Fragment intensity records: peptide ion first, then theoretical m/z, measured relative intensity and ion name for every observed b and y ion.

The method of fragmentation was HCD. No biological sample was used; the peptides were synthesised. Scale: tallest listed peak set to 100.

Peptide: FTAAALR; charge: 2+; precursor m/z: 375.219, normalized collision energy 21
175.119|2 y1
249.123|25 b2
251.161|1 y5^2
288.203|2 y2
301.685|3 y6^2
320.160|1 b3
359.240|8 y3
430.277|21 y4
501.314|100 y5
602.362|27 y6

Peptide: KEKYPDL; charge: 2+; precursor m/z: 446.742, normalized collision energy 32
132.102|28 y1
247.129|20 y2
258.145|19 b2
323.682|9 b5^2
344.182|100 y3
381.195|38 b6^2
386.240|11 b3
507.245|35 y4
549.303|24 b4
635.340|17 y5
646.356|3 b5
761.383|14 b6
764.383|26 y6

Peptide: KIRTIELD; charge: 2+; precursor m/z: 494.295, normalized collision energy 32
134.045|23 y1
242.186|3 b2
247.129|25 y2
306.713|4 b5^2
371.235|41 b6^2
398.287|3 b3
427.777|33 b7^2
499.335|3 b4
612.419|15 b5
741.462|100 b6
746.404|22 y6
854.546|13 b7
859.488|19 y7

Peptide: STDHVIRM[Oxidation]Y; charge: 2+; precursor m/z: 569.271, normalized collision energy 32
182.081|8 y1
189.087|21 b2
304.114|3 b3
329.117|10 y2
405.217|41 b7^2
417.718|91 y6^2
441.173|88 b4
475.232|47 y7^2
478.735|24 b8^2
485.218|41 y3
525.755|22 y8^2
540.241|71 b5
598.302|100 y4
653.325|22 b6
697.370|90 y5
809.426|9 b7
834.429|26 y6
949.456|24 y7
956.462|1 b8

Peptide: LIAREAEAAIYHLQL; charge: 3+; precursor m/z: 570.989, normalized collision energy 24
132.102|21 y1
227.175|23 b2
260.160|6 y2
327.700|3 b6^2
373.245|4 y3
392.222|16 b7^2
393.729|12 y6^2
427.740|30 b8^2
429.248|7 y7^2
463.259|25 b9^2
464.766|5 y8^2
510.303|9 y4
519.801|6 b10^2
583.356|2 b5
654.393|8 b6
669.862|14 b12^2
673.367|52 y5
707.378|2 y12^2
726.404|22 b13^2
742.896|100 y13^2
783.436|30 b7
786.451|39 y6
790.433|62 b14^2
799.438|19 y14^2
854.473|31 b8
857.488|24 y7
925.510|43 b9
928.525|10 y8
1038.594|3 b10
1057.568|1 y9
1201.658|2 b11

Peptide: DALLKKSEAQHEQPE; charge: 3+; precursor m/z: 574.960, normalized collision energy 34
148.060|10 y1
187.071|15 b2
245.113|100 y2
300.155|23 b3
413.239|4 b4
542.803|2 b10^2
611.333|9 b11^2
655.820|2 y11^2
675.854|16 b12^2
712.362|2 y12^2
739.884|20 b13^2
1084.600|1 b10

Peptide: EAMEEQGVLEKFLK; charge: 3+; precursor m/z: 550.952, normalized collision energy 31
147.113|27 y1
201.087|21 b2
260.197|13 y2
268.184|1 y4^2
332.127|4 b3
332.705|1 y5^2
389.247|21 y6^2
407.265|15 y3
438.781|4 y7^2
461.170|2 b4
467.292|29 y8^2
531.321|32 y9^2
535.360|19 y4
595.843|64 y10^2
660.364|100 y11^2
664.403|26 y5
725.884|51 y12^2
752.871|2 b13^2
761.403|9 y13^2
775.293|2 b7
777.487|50 y6
876.555|7 y7
933.577|31 y8
1061.635|6 y9
1190.678|3 y10
1319.721|1 y11